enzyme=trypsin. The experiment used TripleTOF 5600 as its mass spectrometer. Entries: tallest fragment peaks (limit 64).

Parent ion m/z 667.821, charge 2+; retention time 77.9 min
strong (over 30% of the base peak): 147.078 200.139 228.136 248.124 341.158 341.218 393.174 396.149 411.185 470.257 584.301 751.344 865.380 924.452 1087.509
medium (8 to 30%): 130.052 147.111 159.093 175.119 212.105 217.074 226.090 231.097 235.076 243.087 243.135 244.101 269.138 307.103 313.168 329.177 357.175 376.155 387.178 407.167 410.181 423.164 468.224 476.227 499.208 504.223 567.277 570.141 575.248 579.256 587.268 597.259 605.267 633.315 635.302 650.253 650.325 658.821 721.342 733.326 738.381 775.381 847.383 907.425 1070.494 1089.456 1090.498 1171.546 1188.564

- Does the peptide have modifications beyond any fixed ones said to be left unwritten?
  None.

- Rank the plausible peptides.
  NILENPGWYTQ
Confidence: near certain, 99%
Runners-up: none

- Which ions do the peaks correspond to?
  {"130.052": "y1-NH3", "147.078": "y1", "159.093": "imm W", "200.139": "a2", "228.136": "b2", "231.097": "y2-NH3", "243.135": "internal-LE", "248.124": "y2", "341.158": "internal-PGW", "341.218": "b3", "357.175": "internal-LEN", "393.174": "y3-H2O", "407.167": "internal-GWY", "411.185": "y3", "470.257": "b4", "504.223": "internal-PGWY", "567.277": "b5-NH3", "579.256": "y4-H2O", "584.301": "b5", "597.259": "y4", "605.267": "internal-PGWYT", "658.821": "precursor-H2O++", "721.342": "b7-NH3", "733.326": "y6-H2O", "738.381": "b7", "751.344": "y6", "847.383": "y7-H2O", "865.380": "y7", "907.425": "b8-NH3", "924.452": "b8", "1070.494": "b9-NH3", "1087.509": "b9", "1090.498": "y9-NH3", "1171.546": "b10-NH3", "1188.564": "b10"}

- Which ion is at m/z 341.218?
  You are looking at b3 at m/z 341.218, which corresponds to the first 3 residues (NIL), charge 1+.

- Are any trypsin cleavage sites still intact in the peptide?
  No, none.

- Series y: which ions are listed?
  y1, y2, y3, y4, y6 and y7.